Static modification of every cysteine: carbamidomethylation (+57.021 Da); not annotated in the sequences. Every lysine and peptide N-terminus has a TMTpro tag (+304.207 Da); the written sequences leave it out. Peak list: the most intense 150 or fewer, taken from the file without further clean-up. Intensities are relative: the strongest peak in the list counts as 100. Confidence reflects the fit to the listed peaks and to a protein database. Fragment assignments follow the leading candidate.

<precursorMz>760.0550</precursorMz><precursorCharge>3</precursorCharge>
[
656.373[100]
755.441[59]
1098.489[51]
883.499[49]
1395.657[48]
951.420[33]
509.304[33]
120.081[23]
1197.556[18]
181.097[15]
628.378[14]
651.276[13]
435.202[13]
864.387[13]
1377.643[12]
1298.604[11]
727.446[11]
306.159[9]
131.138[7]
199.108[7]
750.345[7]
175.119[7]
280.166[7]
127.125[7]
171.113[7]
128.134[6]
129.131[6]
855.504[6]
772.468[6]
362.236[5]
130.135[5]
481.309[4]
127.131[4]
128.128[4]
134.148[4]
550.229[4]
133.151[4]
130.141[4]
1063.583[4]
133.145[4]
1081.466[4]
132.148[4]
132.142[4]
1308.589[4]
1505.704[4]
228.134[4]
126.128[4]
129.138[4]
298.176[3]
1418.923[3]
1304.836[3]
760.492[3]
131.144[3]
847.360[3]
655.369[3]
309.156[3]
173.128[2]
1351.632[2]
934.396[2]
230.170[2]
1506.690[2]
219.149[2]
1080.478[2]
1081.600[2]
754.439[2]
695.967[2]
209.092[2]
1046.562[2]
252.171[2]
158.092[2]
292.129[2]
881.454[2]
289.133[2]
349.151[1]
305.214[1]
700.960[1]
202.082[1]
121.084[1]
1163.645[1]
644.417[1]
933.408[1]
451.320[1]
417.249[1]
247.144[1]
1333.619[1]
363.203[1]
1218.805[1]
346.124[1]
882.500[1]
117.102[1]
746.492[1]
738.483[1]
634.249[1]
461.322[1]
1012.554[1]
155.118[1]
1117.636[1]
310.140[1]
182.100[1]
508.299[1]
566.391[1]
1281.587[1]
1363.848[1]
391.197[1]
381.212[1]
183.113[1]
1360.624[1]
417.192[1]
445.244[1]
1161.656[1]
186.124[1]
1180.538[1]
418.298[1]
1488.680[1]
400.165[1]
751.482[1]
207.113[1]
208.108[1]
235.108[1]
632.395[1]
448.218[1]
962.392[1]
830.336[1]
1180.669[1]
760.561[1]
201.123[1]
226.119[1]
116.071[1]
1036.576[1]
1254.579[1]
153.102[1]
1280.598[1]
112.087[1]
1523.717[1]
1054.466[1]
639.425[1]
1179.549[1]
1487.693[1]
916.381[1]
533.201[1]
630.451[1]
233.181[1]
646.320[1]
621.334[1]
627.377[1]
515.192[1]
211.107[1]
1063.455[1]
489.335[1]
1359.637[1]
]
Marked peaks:
175.119	y1
306.159	y2
435.202	y3
550.229	y4
651.276	y5
750.345	y6
864.387	y7
951.420	y8
1098.489	y9
1197.556	y10
1298.604	y11
1395.657	y12
1523.717	y13
362.236	b1
509.304	b2
656.373	b3
755.441	b4
883.499	b5
1081.600	b7
1180.669	b8
158.092	y1-NH3
289.133	y2-NH3
417.192	y3-H2O
533.201	y4-NH3
634.249	y5-NH3
847.360	y7-NH3
933.408	y8-H2O
934.396	y8-NH3
1080.478	y9-H2O
1081.466	y9-NH3
1179.549	y10-H2O
1180.538	y10-NH3
1280.598	y11-H2O
1281.587	y11-NH3
1377.643	y12-H2O
1505.704	y13-H2O
1063.583	b7-H2O
1163.645	b8-NH3
481.309	a2
628.378	a3
727.446	a4
855.504	a5
171.113	internal PT-CO
173.128	internal TV-CO
181.097	internal PT-H2O
183.113	internal TV-H2O
199.108	internal PT
201.123	internal TV
202.082	internal SN
207.113	internal FS-CO
219.149	internal FV-CO
226.119	internal QP
228.134	internal VQ
235.108	internal FS
247.144	internal FV
280.166	internal PTV-H2O
298.176	internal PTV
346.124	internal TDE
349.151	internal FSN
445.244	internal PTVF
448.218	internal VFSN
646.320	internal PTVFSN
112.087	imm. R-NH3
120.081	imm. F
305.214	tag ion
126.128	reporter ion
127.125	reporter ion
127.131	reporter ion
128.128	reporter ion
128.134	reporter ion
129.131	reporter ion
129.138	reporter ion
130.135	reporter ion
130.141	reporter ion
131.138	reporter ion
131.144	reporter ion
132.142	reporter ion
132.148	reporter ion
133.145	reporter ion
133.151	reporter ion
134.148	reporter ion
121.084	imm. F isotope
182.100	internal PT-H2O isotope
Plausible peptides: {"GFFVQPTVFSNVTDEMR": "near certain, 99%"}
PTMs: only the fixed ones | Theoretical neutral mass: 2277.1424 Da | Share of listed intensity explained: 89% | Backbone bonds with an ion: 16 of 16 | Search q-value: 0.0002 | Order not shown by the fragments: none

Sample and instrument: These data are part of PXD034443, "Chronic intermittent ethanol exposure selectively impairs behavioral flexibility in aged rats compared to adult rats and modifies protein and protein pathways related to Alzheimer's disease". Source organism: Rattus norvegicus. The sample: material: hippocampus; time: young adult (8 weeks old at start); tmt mix: ethanol gavage and water gavage rats; fraction: 12. Protease: trypsin. The instrument in this experiment was Q Exactive HF.